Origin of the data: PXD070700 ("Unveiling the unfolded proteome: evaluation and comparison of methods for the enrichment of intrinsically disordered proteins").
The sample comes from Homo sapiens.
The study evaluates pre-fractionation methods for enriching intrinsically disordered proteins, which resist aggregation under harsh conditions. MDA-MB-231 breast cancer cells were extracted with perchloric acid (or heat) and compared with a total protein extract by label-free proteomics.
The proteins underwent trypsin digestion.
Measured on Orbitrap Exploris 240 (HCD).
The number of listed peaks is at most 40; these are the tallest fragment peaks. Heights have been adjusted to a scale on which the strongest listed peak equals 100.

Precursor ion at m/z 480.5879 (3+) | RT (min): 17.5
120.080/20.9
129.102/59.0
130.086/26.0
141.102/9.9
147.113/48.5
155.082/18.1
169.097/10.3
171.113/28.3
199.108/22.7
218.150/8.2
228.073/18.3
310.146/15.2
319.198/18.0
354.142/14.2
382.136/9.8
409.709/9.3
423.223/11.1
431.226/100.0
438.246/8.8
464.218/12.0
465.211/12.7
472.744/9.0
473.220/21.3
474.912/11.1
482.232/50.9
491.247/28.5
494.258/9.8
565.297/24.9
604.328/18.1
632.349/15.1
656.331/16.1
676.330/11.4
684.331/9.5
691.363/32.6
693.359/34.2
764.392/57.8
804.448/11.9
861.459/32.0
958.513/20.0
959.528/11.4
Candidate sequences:
1. KSEHPGLSIGDTAK [almost certain]
Mods: none | Theoretical neutral mass: 1438.7416 Da | Precursor error: +0.2 ppm | Cleavages seen: 9 of 13 | Source protein: High mobility group protein B2 (HMGB2, P26583) | Protein positions: 114-127 | Neutral mass: 1438.742 Da | Peptide ends: one end was not made by the enzyme | Residues whose order the peaks leave open: S2-H4, P5-G6, G10-D11
Annotation: 129.102 y1-H2O; 130.086 y1-NH3; 147.113 y1; 155.082 int(PG); 171.113 int(GL); 199.108 b2-NH3; 218.150 y2; 310.146 b6-NH3++; 319.198 y3; 354.142 int(SEH); 409.709 b8-H2O++; 465.211 b4-NH3; 474.912 parent-NH3+++; 482.232 b4; 491.247 y5; 604.328 y6; 656.331 y13++; 691.363 y7; 804.448 y8; 958.513 y10